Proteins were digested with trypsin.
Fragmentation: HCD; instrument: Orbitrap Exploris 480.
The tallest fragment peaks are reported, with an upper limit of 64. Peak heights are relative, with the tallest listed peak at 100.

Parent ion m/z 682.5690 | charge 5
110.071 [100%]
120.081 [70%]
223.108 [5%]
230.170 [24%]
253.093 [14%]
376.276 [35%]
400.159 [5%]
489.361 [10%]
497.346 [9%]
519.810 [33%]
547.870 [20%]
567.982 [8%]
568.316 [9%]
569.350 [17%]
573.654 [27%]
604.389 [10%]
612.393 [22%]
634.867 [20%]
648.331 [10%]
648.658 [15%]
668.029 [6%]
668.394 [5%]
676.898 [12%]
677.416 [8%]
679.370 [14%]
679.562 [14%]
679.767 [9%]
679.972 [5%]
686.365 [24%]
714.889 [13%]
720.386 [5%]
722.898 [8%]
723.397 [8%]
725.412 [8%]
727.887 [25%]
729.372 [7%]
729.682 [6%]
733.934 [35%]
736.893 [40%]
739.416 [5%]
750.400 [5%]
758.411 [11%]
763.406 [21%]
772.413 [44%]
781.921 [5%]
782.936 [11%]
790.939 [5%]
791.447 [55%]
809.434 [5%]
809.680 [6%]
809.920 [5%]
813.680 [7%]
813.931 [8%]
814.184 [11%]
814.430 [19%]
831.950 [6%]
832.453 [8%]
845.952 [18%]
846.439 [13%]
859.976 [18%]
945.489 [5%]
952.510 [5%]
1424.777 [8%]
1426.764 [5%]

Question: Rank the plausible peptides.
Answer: [TMT6plex]-LVRPEVDVMCTAFHDNEETFLK[TMT6plex]K[TMT6plex]
Estimated confidence: firm

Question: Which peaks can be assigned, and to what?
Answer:
376.28,y1
497.35,y4²⁺
547.87,y5²⁺
612.39,y6²⁺
733.93,y8²⁺
791.45,y9²⁺
859.98,y10²⁺
573.65,y10³⁺
519.81,b7²⁺
569.35,b8²⁺
634.87,b9²⁺
686.37,b10²⁺
736.89,b11²⁺
772.41,b12²⁺
845.95,b13²⁺
648.33,b15³⁺
668.39,y7-NH3²⁺
782.94,y9-NH3²⁺
727.89,b11-H2O²⁺
763.41,b12-H2O²⁺
253.09,int HD
400.16,int FHD
110.07,H immonium
120.08,F immonium
230.17,whole tag

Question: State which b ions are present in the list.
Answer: b7, b8, b9, b10, b11, b12, b13 and b15.

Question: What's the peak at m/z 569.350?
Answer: At m/z 569.350 the ion is b8²⁺, which denotes the first 8 residues (LVRPEVDV), charge 2+.